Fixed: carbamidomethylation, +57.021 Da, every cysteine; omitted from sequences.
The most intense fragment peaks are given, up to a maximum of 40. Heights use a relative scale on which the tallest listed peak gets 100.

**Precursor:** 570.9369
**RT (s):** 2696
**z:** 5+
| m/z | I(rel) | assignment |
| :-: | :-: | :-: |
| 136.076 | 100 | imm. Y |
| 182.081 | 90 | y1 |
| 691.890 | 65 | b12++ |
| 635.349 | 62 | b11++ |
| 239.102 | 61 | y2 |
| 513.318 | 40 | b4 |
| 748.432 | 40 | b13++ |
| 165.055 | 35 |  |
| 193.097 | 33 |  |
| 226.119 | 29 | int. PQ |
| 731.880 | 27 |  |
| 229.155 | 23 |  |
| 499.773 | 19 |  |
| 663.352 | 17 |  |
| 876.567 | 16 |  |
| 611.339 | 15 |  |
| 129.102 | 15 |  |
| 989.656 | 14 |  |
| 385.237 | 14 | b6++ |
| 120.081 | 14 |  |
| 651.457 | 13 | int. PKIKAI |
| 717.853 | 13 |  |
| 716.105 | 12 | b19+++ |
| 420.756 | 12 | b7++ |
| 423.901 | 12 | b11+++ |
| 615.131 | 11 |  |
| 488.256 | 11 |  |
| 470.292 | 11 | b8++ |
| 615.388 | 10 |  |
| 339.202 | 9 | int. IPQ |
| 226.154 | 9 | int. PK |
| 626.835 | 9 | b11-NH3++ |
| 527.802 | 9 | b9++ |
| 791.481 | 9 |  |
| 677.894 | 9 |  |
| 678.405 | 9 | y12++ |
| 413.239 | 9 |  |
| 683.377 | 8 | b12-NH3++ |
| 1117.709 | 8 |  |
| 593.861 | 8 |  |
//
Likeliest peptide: RKIDQKAVDSQILPKIKAIPQLQGY, good, 90%
Modified residues: none | Chemical formula: C129H220N36O36 | Intensity explained: 66% | Cleavages seen: 11 of 24 | Source protein: Large ribosomal subunit protein eL6 (RPL6, Q02878) | Location: 246-270 | Organism: Homo sapiens | Observed mass: 2849.648 Da | Specificity: one end was not made by the enzyme | Residues the ladder does not order: R1-D4, Q5-K6, S10-Q11, P14-I19, P20-Q23

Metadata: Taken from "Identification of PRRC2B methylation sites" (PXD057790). The sample was sourced from Homo sapiens. Sample conditions: strain: HEK 293T; extract: chymotrypsin digest. Peptides were generated by digestion with chymotrypsin. Fragmentation: HCD; instrument: Q Exactive.